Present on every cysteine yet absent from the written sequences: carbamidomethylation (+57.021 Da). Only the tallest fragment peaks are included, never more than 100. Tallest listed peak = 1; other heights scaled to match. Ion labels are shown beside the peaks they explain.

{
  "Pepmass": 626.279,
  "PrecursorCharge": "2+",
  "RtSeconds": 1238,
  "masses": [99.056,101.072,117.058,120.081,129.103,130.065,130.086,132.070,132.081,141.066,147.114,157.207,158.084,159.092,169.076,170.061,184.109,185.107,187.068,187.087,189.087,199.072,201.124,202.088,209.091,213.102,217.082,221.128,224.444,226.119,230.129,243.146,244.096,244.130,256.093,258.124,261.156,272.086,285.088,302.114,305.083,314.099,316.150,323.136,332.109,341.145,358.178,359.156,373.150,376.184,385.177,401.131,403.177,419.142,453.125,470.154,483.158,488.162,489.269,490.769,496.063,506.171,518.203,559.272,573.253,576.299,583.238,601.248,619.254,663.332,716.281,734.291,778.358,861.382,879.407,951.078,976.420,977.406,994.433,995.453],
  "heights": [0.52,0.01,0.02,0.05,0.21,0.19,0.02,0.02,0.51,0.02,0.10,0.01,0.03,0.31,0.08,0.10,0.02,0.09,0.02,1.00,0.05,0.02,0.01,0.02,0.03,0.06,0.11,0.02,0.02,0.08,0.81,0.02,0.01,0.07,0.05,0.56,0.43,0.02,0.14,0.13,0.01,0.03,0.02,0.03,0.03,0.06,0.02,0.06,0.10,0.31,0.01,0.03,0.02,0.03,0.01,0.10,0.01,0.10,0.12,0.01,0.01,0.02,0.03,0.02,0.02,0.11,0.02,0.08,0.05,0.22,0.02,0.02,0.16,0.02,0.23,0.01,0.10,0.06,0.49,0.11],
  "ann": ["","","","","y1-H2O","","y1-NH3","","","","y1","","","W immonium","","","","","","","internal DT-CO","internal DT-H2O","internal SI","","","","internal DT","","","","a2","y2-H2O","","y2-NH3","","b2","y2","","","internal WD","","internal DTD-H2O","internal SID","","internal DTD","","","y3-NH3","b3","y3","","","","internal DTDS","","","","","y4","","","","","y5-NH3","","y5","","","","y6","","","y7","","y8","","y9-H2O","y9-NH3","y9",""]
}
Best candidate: AWDTDSSIDNK
How sure: confident
Other contenders: -
Theoretical neutral mass: 1250.5415 Da; Share of listed intensity explained: 56%; Backbone bonds with an ion: 9 of 10; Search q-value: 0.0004; Taxon: Sordaria macrospora; Order not fixed by the main ion series: A1-W2

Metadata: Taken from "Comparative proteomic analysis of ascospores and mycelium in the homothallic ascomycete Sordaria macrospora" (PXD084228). The sample material stems from Sordaria macrospora. The study compares the proteomes of wild-type Sordaria macrospora sexual spores (ascospores) and vegetative mycelium to understand spore stress resistance. Three biological replicates per stage were analysed by label-free quantitative LC-MS after gel fractionation of each sample. The sample: genotype: wild type; medium: SWG medium. Cleaved with trypsin. Fragmentation by HCD; spectra measured on Q Exactive HF.